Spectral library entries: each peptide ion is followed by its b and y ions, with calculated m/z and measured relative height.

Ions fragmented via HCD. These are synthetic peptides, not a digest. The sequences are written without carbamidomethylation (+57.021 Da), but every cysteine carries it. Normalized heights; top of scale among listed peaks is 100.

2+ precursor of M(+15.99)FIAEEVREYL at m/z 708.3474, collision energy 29
132.102 3 y1
295.111 50 b2
295.165 3 y2
408.195 68 b3
479.232 7 b4
496.747 1 b8(2+)
561.268 11 b9(2+)
580.309 11 y4
608.275 2 b5
642.800 3 b10(2+)
679.377 14 y5
737.317 2 b6
808.420 17 y6
836.386 1 b7
937.463 31 y7
992.487 2 b8
1008.500 100 y8
1121.584 48 y9
1268.652 6 y10
1284.593 1 b10

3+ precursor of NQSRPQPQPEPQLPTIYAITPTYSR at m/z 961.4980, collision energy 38
175.119 26 y1
243.109 13 b2
262.151 7 y2
330.141 3 b3
356.180 4 b6(2+)
404.707 7 b7(2+)
425.214 10 y3
468.736 7 b8(2+)
486.242 36 b4
517.262 3 b9(2+)
526.262 4 y4
581.784 4 b10(2+)
623.315 51 y5
694.339 17 b12(2+)
711.353 44 b6
724.362 38 y6
808.406 6 b7
837.446 43 y7
908.484 100 y8
936.465 82 b8
1033.517 5 b9
1071.547 71 y9
1162.560 66 b10
1184.631 17 y10
1285.679 11 y11
1382.731 96 y12
1384.722 22 y24(2+)
1387.671 11 b12
1495.816 9 y13
1500.755 9 b13
1720.927 7 y15

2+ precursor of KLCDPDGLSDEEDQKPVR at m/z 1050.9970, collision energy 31
175.119 18 y1
242.186 6 b2
371.240 25 y3
402.217 12 b3
499.335 6 y4
517.244 100 b4
627.394 46 y5
729.324 17 b6
742.421 6 y6
792.879 7 y14(2+)
871.463 7 y7
899.429 9 b8
1000.506 14 y8
1202.565 17 y10
1372.670 19 y12
1584.750 39 y14

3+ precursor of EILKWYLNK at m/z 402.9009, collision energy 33
147.113 37 y1
187.624 2 y3(2+)
261.156 100 y2
269.155 1 y4(2+)
374.240 78 y3
426.242 29 y6(2+)
482.784 6 y7(2+)
537.303 46 y4
723.382 49 y5
833.456 1 b6
851.477 7 y6

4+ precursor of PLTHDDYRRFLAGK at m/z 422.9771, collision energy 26
147.113 3 y1
204.134 1 y2
211.144 6 b2
225.129 1 b4(2+)
268.166 1 y5(2+)
275.171 1 y3
282.642 1 b5(2+)
312.192 1 b3
337.535 100 y8(3+)
340.156 1 b6(2+)
346.216 1 y6(2+)
375.877 10 y9(3+)
385.528 1 b9(3+)
388.255 1 y4
414.219 3 y10(3+)
449.251 1 b4
459.906 18 y11(3+)
493.588 75 y12(3+)
495.925 1 b12(3+)
505.798 24 y8(2+)
514.932 4 b13(3+)
531.283 37 y13(3+)
535.324 6 y5
563.312 3 y9(2+)
564.278 3 b5
620.825 7 y10(2+)
651.323 1 b10(2+)
679.305 13 b6
689.355 8 y11(2+)
739.879 4 y12(2+)

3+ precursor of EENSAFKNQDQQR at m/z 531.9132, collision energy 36
175.119 33 y1
303.178 16 y2
431.236 36 y3
532.268 43 y8(2+)
546.263 21 y4
611.302 17 y10(2+)
674.322 15 y5
788.365 100 y6
916.460 20 y7

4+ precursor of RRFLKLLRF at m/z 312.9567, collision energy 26
157.108 5 b2(2+)
166.086 5 y1
230.643 11 b3(2+)
234.490 2 b5(3+)
272.185 14 b6(3+)
274.681 6 y4(2+)
287.185 18 b4(2+)
313.210 100 b2
322.187 24 y2
351.232 79 b5(2+)
361.914 3 b8(3+)
407.774 2 b6(2+)
435.271 79 y3
548.355 23 y4
676.450 2 y5

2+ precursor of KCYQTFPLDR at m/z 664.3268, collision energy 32
175.119 48 y1
289.133 28 b2
290.146 6 y2
403.230 3 y3
452.196 3 b3
500.283 57 y4
580.255 3 b4
600.279 4 y9(2+)
647.351 33 y5
681.302 3 b5
748.399 57 y6
828.371 8 b6
876.457 46 y7
925.424 1 b7
1038.508 1 b8
1039.521 100 y8
1153.535 6 b9
1199.551 85 y9

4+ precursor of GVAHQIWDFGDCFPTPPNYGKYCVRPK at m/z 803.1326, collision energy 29
147.113 7 y1
228.134 3 b3
244.166 2 y2
303.672 3 b6(2+)
365.193 3 b4
493.252 15 b5
493.591 15 y12(3+)
527.273 3 y13(3+)
559.624 4 y14(3+)
606.336 37 b6
691.356 12 y11(2+)
739.882 100 y12(2+)
768.363 6 y19(3+)
790.406 10 y13(2+)
792.415 15 b7
838.932 70 y14(2+)
907.442 24 b8
912.467 20 y15(2+)
950.524 4 y7
992.482 9 y16(2+)
1054.510 12 b9
1111.532 7 b10
1226.559 6 b11
1386.590 6 b12

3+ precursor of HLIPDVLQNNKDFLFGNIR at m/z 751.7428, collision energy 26
175.119 8 y1
251.150 38 b2
364.234 25 b3
606.336 7 y5
675.382 4 b6
694.370 5 b12(2+)
719.420 6 y6
733.381 6 y12(2+)
789.923 6 y13(2+)
839.457 12 y14(2+)
866.488 11 y7
945.497 100 y16(2+)
981.515 9 y8
1002.039 88 y17(2+)
1058.581 16 y18(2+)
1144.611 4 b10

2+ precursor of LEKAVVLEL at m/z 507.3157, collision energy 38
132.102 59 y1
243.134 100 b2
261.145 4 y2
371.229 9 b3
374.229 2 y3
442.266 23 b4
541.334 33 b5
640.403 36 b6
753.487 9 b7
771.497 2 y7
882.529 2 b8

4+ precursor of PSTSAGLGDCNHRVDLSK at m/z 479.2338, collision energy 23
147.113 4 y1
185.092 3 b2
286.140 2 b3
347.229 2 y3
373.172 2 b4
376.857 4 y9(3+)
415.200 2 y10(3+)
434.207 29 y11(3+)
444.209 3 b5
471.902 12 y12(3+)
484.767 2 y8(2+)
490.909 11 y13(3+)
501.230 27 b6
523.235 4 b15(3+)
543.599 4 y15(3+)
564.783 7 y9(2+)
577.281 8 y16(3+)
589.941 4 b17(3+)
606.292 9 y17(3+)
614.314 3 b7
622.296 11 y10(2+)
650.807 100 y11(2+)
707.349 6 y12(2+)
735.860 9 y13(2+)
771.378 5 y14(2+)
814.894 6 y15(2+)

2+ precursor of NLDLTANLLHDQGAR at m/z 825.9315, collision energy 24
175.119 15 y1
228.134 68 b2
246.156 4 y2
303.178 16 y3
343.161 58 b3
431.236 69 y4
456.245 27 b4
512.270 9 y9(2+)
546.263 54 y5
547.789 10 y10(2+)
557.293 23 b5
598.313 23 y11(2+)
628.330 15 b6
654.855 72 y12(2+)
683.322 100 y6
703.357 5 b13(2+)
712.368 76 y13(2+)
742.373 13 b7
768.910 19 y14(2+)
796.406 85 y7
855.457 29 b8
909.490 32 y8
968.541 14 b9
1023.533 56 y9
1094.570 65 y10
1105.600 19 b10
1195.618 72 y11
1220.627 36 b11
1308.702 21 y12
1348.686 8 b12
1423.729 30 y13

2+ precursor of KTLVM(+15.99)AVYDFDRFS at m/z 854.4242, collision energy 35
106.050 4 y1
230.150 26 b2
253.118 8 y2
343.234 19 b3
409.219 81 y3
442.302 20 b4
524.246 10 y4
589.338 6 b5
660.375 8 b6
671.315 100 y5
759.443 7 b7
786.342 32 y6
949.405 86 y7
1048.473 53 y8
1119.510 78 y9
1266.546 25 y10
1365.614 11 y11